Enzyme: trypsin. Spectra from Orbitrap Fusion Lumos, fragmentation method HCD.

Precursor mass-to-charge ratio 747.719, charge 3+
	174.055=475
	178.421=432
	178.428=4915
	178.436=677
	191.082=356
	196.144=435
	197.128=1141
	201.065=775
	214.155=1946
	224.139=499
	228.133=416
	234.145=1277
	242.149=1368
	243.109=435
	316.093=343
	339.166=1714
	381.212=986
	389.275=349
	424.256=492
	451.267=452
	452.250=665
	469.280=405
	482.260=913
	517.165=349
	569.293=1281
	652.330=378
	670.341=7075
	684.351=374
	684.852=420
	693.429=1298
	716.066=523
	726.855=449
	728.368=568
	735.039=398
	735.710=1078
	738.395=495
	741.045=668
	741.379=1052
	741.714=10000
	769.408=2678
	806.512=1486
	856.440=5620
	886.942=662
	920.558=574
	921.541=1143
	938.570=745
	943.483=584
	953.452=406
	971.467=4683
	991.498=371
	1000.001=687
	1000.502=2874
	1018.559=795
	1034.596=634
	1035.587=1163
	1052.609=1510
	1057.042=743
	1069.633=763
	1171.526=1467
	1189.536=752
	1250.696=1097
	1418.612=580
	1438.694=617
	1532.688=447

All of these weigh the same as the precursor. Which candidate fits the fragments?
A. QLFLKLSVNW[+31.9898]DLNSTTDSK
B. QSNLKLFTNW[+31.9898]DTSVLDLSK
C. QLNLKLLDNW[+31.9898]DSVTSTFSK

Candidate C: QLNLKLLDNW[+31.9898]DSVTSTFSK. b and y ions that find a matching peak: 4 for A, 2 for B and 18 for C.

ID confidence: good
Annotated peaks: a2 (214.16) | b2-18 (224.14) | int LN (228.13) | y2 (234.15) | b2 (242.15) | b3-17 (339.17) | y3 (381.21) | b4-18 (451.27) | b4-17 (452.25) | b4 (469.28) | y4 (482.26) | y5 (569.29) | y6-18 (652.33) | y6 (670.34) | b11-18^2+ (684.35) | b11-18^2+ isotope (684.85) | b6-17 (693.43) | p-18^3+ (741.71) | y7 (769.41) | b7-17 (806.51) | y8 (856.44) | y15^2+ (886.94) | b8-18 (920.56) | b8-17 (921.54) | b8 (938.57) | y16^2+ (943.48) | y9-18 (953.45) | y9 (971.47) | y17-18^2+ (991.50) | y17^2+ (1000.50) | b9-18 (1034.60) | b9-17 (1035.59) | b9 (1052.61) | y18^2+ (1057.04) | y10-18 (1171.53) | y10 (1189.54) | y12 (1418.61)